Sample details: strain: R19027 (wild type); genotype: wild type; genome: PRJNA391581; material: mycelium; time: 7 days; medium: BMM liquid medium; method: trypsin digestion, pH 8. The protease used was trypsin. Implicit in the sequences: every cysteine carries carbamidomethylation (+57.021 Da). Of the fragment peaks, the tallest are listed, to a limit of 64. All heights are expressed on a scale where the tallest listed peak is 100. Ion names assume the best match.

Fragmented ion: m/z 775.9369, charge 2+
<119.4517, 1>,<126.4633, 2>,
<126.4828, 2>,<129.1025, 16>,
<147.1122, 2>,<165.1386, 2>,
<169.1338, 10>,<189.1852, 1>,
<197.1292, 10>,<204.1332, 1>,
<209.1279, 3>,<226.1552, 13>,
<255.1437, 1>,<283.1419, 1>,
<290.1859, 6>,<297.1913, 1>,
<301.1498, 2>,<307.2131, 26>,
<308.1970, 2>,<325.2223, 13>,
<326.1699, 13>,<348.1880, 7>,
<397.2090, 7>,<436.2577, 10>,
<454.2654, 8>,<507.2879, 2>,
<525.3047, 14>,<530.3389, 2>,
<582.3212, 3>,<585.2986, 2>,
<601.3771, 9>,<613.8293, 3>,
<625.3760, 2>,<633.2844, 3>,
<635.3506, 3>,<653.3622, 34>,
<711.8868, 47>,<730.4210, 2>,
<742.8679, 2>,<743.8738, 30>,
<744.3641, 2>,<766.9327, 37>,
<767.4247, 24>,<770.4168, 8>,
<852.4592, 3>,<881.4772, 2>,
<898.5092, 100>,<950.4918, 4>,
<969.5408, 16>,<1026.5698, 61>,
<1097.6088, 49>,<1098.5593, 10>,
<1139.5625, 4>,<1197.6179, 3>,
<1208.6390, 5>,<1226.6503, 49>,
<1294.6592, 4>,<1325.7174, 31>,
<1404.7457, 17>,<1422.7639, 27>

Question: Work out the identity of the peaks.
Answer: [(147.11, "y_1 +K"), (530.34, "y_4 +NLR"), (601.38, "y_5 +A"), (730.42, "y_6 +E"), (898.51, "y_8 +PA"), (969.54, "y_9 +A"), (1026.57, "y_10 +G"), (1097.61, "y_11 +A"), (1226.65, "y_12 +E"), (613.83, "y_12^2+"), (1325.72, "y_13 +V"), (1422.76, "y_14 +P"), (711.89, "y_14^2+"), (226.16, "b_2 +KP"), (325.22, "b_3 +V"), (454.27, "b_4 +E"), (525.30, "b_5 +A"), (582.32, "b_6 +G"), (653.36, "b_7 +A"), (950.49, "b_10 +PAE"), (1404.75, "b_14"), (129.10, "y_1-H2O"), (881.48, "y_8-NH3"), (1208.64, "y_12-H2O"), (209.13, "b_2-NH3"), (307.21, "b_3-H2O"), (308.20, "b_3-NH3"), (436.26, "b_4-H2O"), (507.29, "b_5-H2O"), (635.35, "b_7-H2O"), (766.93, "precursor-H2O^2+"), (767.42, "precursor-NH3^2+"), (169.13, "int PV-CO"), (197.13, "int PV"), (326.17, "int PVE"), (397.21, "int PVEA")]

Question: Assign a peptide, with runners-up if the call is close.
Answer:
1. KPVEAGAPAEANLRK (99%)